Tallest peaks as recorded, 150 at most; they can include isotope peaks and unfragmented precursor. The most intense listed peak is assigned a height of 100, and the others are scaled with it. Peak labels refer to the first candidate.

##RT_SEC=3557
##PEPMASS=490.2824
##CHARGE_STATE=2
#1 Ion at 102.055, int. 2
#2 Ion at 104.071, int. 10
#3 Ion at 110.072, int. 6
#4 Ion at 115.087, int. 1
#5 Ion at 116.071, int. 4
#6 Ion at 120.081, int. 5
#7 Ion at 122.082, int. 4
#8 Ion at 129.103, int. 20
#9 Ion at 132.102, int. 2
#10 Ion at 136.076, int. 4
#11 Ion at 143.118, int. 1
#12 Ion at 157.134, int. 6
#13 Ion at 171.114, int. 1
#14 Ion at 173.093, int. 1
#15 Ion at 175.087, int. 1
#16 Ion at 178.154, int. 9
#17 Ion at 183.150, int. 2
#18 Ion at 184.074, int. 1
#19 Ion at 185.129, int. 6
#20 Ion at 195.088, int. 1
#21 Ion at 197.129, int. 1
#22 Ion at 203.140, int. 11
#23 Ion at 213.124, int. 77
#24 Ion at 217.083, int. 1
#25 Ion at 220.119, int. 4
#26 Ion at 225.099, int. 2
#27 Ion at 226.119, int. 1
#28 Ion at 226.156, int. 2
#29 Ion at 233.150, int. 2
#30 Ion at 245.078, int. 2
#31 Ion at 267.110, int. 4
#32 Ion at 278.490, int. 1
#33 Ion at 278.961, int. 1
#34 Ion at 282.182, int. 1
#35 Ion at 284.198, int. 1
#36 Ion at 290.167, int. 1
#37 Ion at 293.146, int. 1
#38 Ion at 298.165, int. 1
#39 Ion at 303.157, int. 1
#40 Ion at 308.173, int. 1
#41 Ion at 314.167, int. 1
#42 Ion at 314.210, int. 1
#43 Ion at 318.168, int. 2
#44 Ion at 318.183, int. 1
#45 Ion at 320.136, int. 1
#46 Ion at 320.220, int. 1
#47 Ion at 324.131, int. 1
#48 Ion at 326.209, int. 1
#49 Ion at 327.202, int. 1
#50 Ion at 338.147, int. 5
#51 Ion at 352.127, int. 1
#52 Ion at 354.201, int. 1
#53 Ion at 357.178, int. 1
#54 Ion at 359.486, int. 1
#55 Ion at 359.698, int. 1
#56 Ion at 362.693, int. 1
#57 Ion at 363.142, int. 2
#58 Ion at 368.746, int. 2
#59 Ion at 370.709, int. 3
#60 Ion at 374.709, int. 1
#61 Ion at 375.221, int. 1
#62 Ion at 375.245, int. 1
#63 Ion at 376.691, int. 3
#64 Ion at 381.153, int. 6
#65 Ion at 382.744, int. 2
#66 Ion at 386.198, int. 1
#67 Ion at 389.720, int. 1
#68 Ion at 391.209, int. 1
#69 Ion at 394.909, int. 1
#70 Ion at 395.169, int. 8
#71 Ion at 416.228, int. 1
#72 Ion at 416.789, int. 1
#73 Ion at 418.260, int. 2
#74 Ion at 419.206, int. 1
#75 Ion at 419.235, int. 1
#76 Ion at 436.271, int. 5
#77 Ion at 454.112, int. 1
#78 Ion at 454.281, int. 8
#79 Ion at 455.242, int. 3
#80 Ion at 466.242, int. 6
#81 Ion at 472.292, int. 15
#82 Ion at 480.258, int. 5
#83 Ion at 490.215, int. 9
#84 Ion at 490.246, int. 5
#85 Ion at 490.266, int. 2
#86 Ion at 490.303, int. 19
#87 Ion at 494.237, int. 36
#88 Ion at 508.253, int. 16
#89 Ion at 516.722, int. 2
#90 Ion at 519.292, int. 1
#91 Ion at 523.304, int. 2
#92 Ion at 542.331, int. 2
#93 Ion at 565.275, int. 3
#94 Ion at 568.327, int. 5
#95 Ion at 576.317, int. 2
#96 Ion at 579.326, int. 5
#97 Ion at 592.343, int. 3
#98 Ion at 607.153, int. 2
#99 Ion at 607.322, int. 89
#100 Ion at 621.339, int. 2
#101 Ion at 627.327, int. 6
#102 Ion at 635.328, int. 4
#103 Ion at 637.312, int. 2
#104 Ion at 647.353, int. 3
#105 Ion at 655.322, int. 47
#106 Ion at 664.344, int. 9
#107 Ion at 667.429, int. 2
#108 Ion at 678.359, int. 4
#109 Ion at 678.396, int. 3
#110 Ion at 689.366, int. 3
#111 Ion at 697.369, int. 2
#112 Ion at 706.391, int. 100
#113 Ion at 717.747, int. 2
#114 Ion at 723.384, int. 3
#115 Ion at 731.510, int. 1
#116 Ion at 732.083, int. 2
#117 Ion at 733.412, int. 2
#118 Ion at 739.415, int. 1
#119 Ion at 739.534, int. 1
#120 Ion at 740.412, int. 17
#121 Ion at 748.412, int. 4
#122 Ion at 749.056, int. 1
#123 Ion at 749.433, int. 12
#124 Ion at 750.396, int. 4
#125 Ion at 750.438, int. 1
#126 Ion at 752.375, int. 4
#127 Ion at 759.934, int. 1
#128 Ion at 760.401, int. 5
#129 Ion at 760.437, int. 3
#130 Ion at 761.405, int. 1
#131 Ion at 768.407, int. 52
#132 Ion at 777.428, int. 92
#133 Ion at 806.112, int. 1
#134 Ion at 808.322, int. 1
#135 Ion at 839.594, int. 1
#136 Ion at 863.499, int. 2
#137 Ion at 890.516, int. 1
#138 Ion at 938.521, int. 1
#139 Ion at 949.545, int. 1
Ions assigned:
102.055 imm. E
110.072 imm. H
143.118 int(VA-CO)
171.114 int(VA)
185.129 y2-H2O
203.140 y2
267.110 b2
284.198 int(IVA)
357.178 int(ENI)
363.142 b3-H2O
381.153 b3
466.242 a4
494.237 b4
579.326 a5
607.322 b5
678.396 a6
689.366 b6-NH3
706.391 b6
749.433 a7
750.438 a7 M+1
760.401 b7-NH3
761.405 b7-NH3 M+1
777.428 b7
890.516 b8
Peptide: HENIIVAIA
Confidence: confident
Elemental formula: C44H74N12O13
Share of listed intensity explained: 43%
Precursor neutral mass: 978.550 Da

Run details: This one is from Homo sapiens. Keep in mind that nobody digested this sample with a protease before measuring it. Instrument of acquisition: Orbitrap Fusion Lumos.